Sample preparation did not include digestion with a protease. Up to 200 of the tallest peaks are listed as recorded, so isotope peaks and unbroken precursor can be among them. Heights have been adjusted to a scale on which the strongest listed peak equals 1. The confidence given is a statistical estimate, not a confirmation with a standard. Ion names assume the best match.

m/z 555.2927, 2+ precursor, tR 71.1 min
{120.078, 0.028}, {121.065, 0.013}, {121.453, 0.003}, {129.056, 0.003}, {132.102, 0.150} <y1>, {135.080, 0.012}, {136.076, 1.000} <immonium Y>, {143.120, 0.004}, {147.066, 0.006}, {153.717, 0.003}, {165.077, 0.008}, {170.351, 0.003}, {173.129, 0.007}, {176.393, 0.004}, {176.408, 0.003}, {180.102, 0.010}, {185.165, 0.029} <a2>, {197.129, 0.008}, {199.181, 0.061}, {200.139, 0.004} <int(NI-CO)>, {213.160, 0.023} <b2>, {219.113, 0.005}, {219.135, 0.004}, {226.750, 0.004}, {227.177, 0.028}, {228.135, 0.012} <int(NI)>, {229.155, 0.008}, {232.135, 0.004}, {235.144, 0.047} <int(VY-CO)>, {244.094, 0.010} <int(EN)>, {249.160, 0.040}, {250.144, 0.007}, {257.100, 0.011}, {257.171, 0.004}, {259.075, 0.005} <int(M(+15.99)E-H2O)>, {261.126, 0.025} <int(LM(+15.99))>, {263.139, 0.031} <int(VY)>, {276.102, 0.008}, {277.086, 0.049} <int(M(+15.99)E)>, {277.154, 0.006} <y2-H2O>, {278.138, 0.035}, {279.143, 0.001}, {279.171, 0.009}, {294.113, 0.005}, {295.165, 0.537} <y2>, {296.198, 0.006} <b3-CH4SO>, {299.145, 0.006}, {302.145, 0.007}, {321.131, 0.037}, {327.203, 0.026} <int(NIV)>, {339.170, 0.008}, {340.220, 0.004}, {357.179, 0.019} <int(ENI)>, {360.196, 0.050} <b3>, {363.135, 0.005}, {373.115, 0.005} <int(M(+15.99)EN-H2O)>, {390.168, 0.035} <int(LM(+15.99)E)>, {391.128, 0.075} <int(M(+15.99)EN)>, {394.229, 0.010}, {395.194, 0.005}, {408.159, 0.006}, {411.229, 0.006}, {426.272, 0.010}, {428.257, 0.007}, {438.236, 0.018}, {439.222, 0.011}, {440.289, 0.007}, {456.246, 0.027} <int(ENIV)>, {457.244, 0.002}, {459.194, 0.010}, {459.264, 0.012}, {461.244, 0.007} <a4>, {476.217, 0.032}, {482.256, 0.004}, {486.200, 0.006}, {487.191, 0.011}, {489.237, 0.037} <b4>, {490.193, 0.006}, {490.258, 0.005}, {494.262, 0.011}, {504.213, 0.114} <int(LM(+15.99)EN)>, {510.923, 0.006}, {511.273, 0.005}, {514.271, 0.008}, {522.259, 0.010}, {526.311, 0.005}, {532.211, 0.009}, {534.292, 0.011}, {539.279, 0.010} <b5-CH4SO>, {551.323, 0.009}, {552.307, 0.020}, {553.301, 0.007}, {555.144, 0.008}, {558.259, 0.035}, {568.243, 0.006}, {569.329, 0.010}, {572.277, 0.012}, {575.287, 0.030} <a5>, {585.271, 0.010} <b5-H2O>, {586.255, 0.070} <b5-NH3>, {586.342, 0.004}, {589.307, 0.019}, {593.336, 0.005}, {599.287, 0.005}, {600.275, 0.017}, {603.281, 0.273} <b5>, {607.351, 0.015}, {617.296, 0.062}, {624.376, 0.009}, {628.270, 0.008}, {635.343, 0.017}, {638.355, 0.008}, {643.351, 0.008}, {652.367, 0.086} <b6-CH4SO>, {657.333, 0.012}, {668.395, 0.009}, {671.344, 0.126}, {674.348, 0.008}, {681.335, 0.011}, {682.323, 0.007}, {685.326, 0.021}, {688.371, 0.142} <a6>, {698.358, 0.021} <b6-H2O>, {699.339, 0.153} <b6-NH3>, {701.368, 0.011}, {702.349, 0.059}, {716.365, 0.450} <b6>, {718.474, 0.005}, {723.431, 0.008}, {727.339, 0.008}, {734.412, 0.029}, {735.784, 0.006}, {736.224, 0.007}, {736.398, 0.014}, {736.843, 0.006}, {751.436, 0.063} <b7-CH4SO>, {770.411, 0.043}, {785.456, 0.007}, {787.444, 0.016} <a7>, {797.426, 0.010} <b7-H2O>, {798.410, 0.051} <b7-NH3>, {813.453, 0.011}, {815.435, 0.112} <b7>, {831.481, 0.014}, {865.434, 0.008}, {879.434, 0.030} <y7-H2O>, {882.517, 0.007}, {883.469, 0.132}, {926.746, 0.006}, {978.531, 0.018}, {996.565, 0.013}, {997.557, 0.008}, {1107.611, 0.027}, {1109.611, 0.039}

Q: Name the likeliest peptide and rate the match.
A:
* VLM(+15.99)ENIVYL [very strong, 99%]

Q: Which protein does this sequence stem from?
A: Leucine--tRNA ligase, cytoplasmic (LARS1, Q9P2J5), residues 1019 to 1027.

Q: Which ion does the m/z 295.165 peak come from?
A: Peak at m/z 295.165, assigned y2: the last 2 residues (YL), charge 1+.

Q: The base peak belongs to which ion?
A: m/z 136.076, ion immonium Y, the immonium ion of tyrosine.

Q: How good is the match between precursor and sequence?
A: The expected m/z is 555.2992, making the error -11.7 ppm.